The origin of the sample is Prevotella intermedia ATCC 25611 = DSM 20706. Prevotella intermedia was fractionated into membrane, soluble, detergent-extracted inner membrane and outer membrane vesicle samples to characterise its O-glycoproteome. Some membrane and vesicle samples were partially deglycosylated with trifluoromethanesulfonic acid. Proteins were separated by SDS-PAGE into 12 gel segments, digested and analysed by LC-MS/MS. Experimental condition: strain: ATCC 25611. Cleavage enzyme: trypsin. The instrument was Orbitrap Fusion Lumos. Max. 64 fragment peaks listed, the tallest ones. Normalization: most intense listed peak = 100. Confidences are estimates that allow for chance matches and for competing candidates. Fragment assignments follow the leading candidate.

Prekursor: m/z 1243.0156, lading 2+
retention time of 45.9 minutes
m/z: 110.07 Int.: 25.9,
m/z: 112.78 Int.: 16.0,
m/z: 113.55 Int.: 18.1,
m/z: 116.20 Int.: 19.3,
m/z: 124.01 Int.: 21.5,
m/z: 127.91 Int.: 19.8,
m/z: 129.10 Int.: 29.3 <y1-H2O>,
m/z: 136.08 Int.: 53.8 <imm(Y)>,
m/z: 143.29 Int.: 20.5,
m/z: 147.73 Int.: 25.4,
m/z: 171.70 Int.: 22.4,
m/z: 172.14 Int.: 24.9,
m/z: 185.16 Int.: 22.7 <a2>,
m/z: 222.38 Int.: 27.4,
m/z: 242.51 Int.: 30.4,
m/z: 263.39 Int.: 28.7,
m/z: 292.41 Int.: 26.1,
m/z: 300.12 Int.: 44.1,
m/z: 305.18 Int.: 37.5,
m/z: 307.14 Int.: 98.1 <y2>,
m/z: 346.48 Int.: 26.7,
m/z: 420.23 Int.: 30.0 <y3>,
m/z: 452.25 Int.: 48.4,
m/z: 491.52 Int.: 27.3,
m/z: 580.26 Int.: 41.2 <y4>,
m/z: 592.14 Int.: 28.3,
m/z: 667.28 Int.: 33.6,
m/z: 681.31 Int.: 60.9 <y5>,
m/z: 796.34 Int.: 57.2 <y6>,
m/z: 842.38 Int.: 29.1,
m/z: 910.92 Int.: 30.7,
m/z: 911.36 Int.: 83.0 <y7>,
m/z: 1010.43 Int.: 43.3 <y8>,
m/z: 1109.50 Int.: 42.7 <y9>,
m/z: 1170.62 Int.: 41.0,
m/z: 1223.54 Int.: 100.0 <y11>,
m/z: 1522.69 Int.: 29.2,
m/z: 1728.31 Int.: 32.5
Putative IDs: {"VLYGMFC[Carbamidomethyl]M[Oxidation]EDGGVVDDTC[Carbamidomethyl]IC[Carbamidomethyl]K": "more likely than not, 65%", "VLYGM[Oxidation]FC[Carbamidomethyl]MEDGGVVDDTC[Carbamidomethyl]IC[Carbamidomethyl]K": "less likely, 25%"}
The site of the modification is ambiguous.
Protein match: Aminomethyltransferase (gcvT, A0A246ET92)
Residues: 83-103
Protein's organism: Prevotella intermedia
Neutral mass: 2484.017 Da